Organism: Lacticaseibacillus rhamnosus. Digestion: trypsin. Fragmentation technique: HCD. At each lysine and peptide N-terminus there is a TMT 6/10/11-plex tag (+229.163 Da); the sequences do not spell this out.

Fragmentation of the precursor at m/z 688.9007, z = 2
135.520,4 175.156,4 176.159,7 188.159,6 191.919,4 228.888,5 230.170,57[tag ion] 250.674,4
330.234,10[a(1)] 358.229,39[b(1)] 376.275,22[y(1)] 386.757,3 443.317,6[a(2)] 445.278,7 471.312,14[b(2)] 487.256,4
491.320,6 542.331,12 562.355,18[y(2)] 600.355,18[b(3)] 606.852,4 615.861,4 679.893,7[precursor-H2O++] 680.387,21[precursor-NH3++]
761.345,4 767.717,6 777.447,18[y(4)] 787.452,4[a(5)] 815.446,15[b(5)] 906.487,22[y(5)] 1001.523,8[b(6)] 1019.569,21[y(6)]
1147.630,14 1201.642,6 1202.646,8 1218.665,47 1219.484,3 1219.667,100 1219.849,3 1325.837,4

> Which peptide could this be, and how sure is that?
QIESQWK 99%

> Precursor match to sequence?
Calculated m/z: 688.9005; error: +0.2 ppm.

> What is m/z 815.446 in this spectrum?
The identity of the m/z 815.446 peak is b(5): the first 5 residues (QIESQ), charge 1+.